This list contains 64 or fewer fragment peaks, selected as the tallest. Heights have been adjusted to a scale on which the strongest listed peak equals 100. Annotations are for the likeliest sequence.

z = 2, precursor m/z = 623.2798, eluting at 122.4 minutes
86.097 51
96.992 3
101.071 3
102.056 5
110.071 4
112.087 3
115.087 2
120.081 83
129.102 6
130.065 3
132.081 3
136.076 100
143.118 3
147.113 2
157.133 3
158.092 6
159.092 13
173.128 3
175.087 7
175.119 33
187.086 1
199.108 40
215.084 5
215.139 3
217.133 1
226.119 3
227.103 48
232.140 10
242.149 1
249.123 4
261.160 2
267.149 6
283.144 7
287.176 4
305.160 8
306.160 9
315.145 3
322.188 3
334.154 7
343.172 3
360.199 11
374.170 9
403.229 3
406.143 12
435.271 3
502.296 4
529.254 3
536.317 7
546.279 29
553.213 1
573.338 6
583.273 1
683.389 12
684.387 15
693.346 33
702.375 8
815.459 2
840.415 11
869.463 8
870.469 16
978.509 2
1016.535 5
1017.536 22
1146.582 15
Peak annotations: 101.071 [Q immonium]; 112.087 [R-NH3 immonium]; 120.081 [F immonium]; 136.076 [Y immonium]; 158.092 [y1-NH3]; 159.092 [W immonium]; 175.119 [y1]; 215.084 [a2]; 232.140 [y2]; 306.160 [internal FW-CO]; 315.145 [internal WQ]; 334.154 [internal FW]; 343.172 [y3-NH3]; 360.199 [y3]; 406.143 [b3]; 529.254 [y4-NH3]; 546.279 [y4]; 553.213 [b4]; 693.346 [y5]; 840.415 [y6]
Proposed sequence: C[+39.9949]VYFFWQGR
Confidence: likely
Neutral mass: 1244.545 Da

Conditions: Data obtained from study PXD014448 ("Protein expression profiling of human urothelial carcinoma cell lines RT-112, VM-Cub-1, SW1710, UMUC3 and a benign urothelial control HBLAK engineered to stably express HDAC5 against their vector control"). Taxonomy: Homo sapiens. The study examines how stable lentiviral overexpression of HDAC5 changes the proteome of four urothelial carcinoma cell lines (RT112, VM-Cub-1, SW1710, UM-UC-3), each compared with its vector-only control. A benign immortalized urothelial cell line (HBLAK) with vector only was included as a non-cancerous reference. The protease here was trypsin. Data were collected with HCD fragmentation on Q Exactive.